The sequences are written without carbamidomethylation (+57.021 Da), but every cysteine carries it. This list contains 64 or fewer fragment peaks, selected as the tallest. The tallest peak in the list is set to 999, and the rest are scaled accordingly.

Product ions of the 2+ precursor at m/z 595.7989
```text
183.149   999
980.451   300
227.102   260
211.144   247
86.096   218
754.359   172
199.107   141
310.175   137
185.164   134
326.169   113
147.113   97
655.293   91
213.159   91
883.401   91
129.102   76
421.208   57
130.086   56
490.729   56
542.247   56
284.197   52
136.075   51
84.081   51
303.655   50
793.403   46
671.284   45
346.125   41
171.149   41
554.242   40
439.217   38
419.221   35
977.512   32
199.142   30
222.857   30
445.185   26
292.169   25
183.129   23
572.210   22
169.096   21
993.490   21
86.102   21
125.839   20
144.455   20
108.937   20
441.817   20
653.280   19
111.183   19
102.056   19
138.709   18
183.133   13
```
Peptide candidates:
#1 PLPEVTDEYK, 99%
Modified residues: none; Elemental formula: C54H83N11O19; Theoretical neutral mass: 1189.5867 Da; Error: -2.9 ppm; Explained intensity: 80%; Bonds covered: 8 of 9; From protein: Lupus La protein (SSB, P05455); Location: 96-105; Residues the ladder does not order: P1-L2
Annotation: 84.081 is K-17 immonium; 86.096 is L/I immonium; 102.056 is E immonium; 129.102 is y1-18; 130.086 is y1-17; 136.075 is Y immonium; 147.113 is y1; 183.149 is a2; 199.107 is int PE-28; 211.144 is b2; 227.102 is int PE; 310.175 is y2; 326.169 is int PEV; 346.125 is int TDE; 421.208 is y3-18; 439.217 is y3; 490.729 is y8^2; 542.247 is int PEVTD; 554.242 is y4; 655.293 is y5; 671.284 is int PEVTDE; 754.359 is y6; 883.401 is y7; 980.451 is y8

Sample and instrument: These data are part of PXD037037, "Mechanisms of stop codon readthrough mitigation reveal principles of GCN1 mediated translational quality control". Species in the dataset: Caenorhabditis elegans and Homo sapiens. Worm lysates were used for GFP-Trap or UV-crosslinked biotinylated-probe mRNA pull-down. Bound proteins were digested on-bead with the iST kit (trypsin) and measured label-free on a Q Exactive HF. The digest was prepared with trypsin. Acquired on Q Exactive HF with HCD.